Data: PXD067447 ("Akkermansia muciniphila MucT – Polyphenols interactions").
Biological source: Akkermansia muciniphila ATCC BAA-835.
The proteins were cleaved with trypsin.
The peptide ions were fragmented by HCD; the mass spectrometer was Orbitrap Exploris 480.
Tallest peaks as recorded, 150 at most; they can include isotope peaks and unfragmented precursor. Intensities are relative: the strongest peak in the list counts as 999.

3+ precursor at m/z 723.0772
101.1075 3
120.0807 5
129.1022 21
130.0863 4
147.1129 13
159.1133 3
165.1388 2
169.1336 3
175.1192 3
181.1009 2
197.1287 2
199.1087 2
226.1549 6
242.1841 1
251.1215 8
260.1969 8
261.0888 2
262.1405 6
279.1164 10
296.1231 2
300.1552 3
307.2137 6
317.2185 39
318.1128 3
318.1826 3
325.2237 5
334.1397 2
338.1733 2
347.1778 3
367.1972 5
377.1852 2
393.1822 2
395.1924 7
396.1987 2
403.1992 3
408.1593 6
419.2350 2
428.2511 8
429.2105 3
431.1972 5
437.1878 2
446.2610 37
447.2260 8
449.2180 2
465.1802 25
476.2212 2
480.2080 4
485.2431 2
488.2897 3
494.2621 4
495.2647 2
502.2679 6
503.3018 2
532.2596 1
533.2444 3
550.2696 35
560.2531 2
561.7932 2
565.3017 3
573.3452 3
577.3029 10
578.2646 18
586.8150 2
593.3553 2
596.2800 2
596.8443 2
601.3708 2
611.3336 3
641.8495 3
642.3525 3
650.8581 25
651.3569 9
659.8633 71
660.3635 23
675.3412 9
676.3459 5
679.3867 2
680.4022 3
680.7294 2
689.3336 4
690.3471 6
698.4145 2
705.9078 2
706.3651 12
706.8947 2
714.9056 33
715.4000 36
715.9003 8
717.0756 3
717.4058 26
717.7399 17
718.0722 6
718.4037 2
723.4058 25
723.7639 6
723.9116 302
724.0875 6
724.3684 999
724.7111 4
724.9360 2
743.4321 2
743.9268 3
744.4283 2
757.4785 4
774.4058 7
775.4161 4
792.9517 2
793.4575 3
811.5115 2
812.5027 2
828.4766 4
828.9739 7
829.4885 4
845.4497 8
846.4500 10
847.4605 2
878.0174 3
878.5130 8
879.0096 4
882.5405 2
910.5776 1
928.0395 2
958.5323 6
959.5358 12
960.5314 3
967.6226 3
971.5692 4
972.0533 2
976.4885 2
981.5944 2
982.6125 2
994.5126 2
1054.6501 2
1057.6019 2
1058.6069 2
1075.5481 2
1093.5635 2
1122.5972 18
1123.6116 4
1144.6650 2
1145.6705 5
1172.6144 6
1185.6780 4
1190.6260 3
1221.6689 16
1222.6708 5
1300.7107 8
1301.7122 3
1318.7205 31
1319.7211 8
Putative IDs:
1. EPSVVAVKGDKVLAVGDEAKR, high
PTMs: none | Mass error: +4.1 ppm | Explained intensity: 9% | Cleavages seen: 14 of 20 | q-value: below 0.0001 | Protein's organism: Akkermansia muciniphila | Order not fixed by the main ion series: E1-V4, G16-D17, E18-K20
What each peak is: 101.1075 = immonium K | 175.1192 = y1 | 199.1087 = a2 | 296.1231 = b3-H2O | 338.1733 = y6 2+ | 395.1924 = b4-H2O | 396.1987 = b4-H2O isotope | 494.2621 = b5-H2O | 495.2647 = b5-H2O isotope | 503.3018 = y4 | 565.3017 = b6-H2O | 593.3553 = y11 2+ | 596.8443 = b12-NH3 2+ | 641.8495 = y12-H2O 2+ | 642.3525 = y12-NH3 2+ | 650.8581 = y12 2+ | 651.3569 = y12 2+ isotope | 675.3412 = y6 | 676.3459 = y6 isotope | 679.3867 = y13 2+ | 717.0756 = parent-H2O 3+ | 717.4058 = parent-NH3 3+ | 717.7399 = parent-NH3 3+ isotope | 718.0722 = parent-NH3 3+ 2nd isotope | 718.4037 = parent-NH3 3+ 3rd isotope | 743.4321 = y14 2+ | 774.4058 = y7 | 775.4161 = y7 isotope | 792.9517 = y15 2+ | 793.4575 = b8-NH3 | 828.4766 = y16 2+ | 845.4497 = y8 | 878.0174 = y17 2+ | 958.5323 = y9 | 1057.6019 = y10 | 1058.6069 = y10 isotope | 1185.6780 = y11 | 1300.7107 = y12 | 1301.7122 = y12 isotope